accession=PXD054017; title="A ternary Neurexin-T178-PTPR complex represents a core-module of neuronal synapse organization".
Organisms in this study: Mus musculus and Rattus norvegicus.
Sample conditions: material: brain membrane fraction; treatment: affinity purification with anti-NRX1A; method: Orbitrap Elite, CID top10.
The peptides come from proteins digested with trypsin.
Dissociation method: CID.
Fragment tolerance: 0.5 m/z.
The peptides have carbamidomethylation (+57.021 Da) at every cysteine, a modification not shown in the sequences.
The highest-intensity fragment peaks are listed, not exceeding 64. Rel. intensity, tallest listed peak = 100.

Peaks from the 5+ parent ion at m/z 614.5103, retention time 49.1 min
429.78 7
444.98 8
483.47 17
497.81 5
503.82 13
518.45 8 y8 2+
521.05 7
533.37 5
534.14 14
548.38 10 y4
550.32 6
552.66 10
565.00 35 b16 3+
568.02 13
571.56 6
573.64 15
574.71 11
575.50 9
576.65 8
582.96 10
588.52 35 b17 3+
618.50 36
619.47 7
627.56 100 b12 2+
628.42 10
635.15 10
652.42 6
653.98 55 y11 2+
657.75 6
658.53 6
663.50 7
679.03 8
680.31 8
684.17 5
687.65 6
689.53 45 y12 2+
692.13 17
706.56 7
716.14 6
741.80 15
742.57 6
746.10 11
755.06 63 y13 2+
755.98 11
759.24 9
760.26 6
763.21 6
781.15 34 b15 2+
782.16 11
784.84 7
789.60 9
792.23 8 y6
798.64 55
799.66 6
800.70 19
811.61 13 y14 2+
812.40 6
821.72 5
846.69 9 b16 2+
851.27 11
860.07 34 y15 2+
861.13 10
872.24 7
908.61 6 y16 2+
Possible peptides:
* RAVSEVVRPASTPPIMASAIKDEDDEER (99%)
PTMs: none | Formula: C128H214N38O47S | Calculated mass: 3067.5244 Da | Precursor error: -3.0 ppm | Cleavages seen: 9 of 27 | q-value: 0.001 | Order not shown by the fragments: R1-T12, S18-I20, K21-D22, E23-D24, D25-R28